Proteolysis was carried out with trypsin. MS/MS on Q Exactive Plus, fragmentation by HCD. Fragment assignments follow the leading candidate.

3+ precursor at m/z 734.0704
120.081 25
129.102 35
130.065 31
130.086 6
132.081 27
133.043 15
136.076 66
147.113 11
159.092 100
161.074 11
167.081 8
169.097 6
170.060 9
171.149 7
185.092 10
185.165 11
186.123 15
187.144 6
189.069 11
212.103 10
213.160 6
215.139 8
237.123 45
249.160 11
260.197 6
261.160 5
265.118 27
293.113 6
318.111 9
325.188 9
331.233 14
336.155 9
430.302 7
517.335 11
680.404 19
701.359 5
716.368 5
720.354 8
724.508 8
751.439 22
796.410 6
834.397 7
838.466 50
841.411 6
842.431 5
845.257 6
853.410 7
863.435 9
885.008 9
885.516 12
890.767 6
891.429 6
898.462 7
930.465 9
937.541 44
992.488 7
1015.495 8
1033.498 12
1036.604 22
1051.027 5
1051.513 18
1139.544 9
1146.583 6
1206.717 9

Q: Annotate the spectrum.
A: 147.113 y1 +K, 260.197 y2 +L, 331.233 y3 +A, 430.302 y4 +V, 517.335 y5 +S, 680.404 y6 +Y, 751.439 y7 +A, 838.466 y8 +S, 937.541 y9 +V, 1036.604 y10 +V, 1206.717 y12 +GL, 265.118 b2 +TY, 336.155 b3 +A, 1051.513 b12, 129.102 y1-H2O, 130.086 y1-NH3, 720.354 b7-H2O, 834.397 b9-H2O, 1033.498 b12-H2O, 1146.583 b13-H2O, 237.123 a2, 185.165 int LV-CO, 213.160 int LV, 136.076 Imm-Y

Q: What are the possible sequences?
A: TYATTSIGGAAGLVVSAYSVALK
Conf.: high
Not ruled out: none close

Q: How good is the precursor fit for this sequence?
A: Error +4.8 ppm vs. calculated m/z 734.0668.